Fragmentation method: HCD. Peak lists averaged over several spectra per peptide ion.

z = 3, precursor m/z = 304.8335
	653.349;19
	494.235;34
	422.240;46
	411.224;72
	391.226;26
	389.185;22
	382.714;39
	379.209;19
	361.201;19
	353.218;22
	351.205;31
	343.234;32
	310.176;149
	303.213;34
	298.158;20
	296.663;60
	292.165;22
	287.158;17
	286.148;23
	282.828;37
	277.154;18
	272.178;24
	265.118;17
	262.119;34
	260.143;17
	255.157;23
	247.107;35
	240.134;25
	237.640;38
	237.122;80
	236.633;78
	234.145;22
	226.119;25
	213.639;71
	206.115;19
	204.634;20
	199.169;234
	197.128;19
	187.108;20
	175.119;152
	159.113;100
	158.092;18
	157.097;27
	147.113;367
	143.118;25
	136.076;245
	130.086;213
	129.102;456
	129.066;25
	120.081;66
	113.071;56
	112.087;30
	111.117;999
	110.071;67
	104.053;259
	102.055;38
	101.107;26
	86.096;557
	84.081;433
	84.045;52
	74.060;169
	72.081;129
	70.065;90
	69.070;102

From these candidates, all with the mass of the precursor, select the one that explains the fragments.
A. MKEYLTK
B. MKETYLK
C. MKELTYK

Answer: C
The b and y ions that match come to 6 for A, 6 for B and 9 for C.

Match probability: 99%
Ions assigned:
y1++	74.060
imm. E-H2O	84.045
imm. K-NH3	84.081
imm. L/I	86.096
imm. K	101.107
imm. E	102.055
imm. M	104.053
y1-H2O	129.102
y1-NH3	130.086
imm. Y	136.076
y1	147.113
y3++	206.115
b2	260.143
y2-H2O	292.165
y2	310.176
y6-NH3++	382.714
b3	389.185
y6++	391.226
y3	411.224
y5	653.349